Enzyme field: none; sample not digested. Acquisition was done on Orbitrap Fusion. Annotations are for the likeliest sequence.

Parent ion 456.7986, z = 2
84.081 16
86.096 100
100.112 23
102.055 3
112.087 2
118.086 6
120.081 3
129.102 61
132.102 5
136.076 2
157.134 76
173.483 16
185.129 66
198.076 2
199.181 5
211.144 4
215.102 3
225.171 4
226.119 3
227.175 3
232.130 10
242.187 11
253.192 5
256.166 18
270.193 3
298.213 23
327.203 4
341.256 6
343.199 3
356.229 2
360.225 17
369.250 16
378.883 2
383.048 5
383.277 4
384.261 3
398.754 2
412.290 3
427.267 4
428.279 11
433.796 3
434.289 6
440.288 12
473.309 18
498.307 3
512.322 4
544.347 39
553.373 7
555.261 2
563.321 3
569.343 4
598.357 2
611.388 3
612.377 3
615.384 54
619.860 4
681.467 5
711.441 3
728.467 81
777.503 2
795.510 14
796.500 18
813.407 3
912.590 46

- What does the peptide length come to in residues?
  Peptide length = 9 residues.

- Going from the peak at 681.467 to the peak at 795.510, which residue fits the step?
  Here the gap is 114.043, a match for asparagine (N) with its residue mass of 114.043.

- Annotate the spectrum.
    84.081 imm(K-NH3)
  86.096 imm(L/I)
  118.086 y1
  157.134 a2
  185.129 b2
  199.181 internal LL-CO
  215.102 y2-NH3
  227.175 internal LL
  232.130 y2
  242.187 internal LK
  256.166 internal LAA
  298.213 b3
  341.256 a4
  343.199 y3-NH3
  356.229 internal LKN
  360.225 y3
  369.250 b4
  384.261 internal AALK
  412.290 a5
  427.267 internal ALKN
  440.288 b5
  473.309 y4
  544.347 y5
  553.373 b6
  598.357 y6-NH3
  615.384 y6
  681.467 b7
  711.441 y7-NH3
  728.467 y7
  777.503 b8-H2O
  795.510 b8
  912.590 parent

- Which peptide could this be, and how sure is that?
    ALLAALKNV 99%